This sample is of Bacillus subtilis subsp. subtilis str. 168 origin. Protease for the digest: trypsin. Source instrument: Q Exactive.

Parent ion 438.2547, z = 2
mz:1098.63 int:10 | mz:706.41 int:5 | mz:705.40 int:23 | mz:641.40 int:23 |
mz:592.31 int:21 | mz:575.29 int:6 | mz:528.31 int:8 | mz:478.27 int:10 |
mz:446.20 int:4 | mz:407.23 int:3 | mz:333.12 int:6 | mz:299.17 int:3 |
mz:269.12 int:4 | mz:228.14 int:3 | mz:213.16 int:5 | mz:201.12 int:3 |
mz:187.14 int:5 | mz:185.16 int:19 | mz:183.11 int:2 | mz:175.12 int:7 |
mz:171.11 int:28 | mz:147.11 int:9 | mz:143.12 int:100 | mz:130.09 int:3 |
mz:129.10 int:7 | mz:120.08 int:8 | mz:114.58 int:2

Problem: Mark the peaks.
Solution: 129.10 (y1-18), 130.09 (y1-17), 143.12 (a2), 147.11 (y1), 171.11 (b2), 185.16 (internal VI-28), 213.16 (internal VI), 299.17 (internal INA), 333.12 (internal NAM[+15.9949]), 407.23 (y3), 446.20 (internal INAM[+15.9949]), 478.27 (y4), 528.31 (y5-64), 575.29 (y5-17), 592.31 (y5), 641.40 (y6-64), 705.40 (y6)

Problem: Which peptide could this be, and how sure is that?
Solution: AVINAM[+15.9949]IK
Confidence: 99%
Could also be: none

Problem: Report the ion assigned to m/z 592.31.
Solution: The annotation at m/z 592.31 is y5, which stands for the last 5 residues (NAMIK), charge 1+.

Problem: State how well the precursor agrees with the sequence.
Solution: m/z calculated: 438.2546. Resulting error: +0.3 ppm.

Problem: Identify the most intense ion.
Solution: The signal at m/z 143.12 corresponds to a2, namely the first 2 residues (AV), charge 1+, minus CO.

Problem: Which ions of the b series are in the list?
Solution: b2.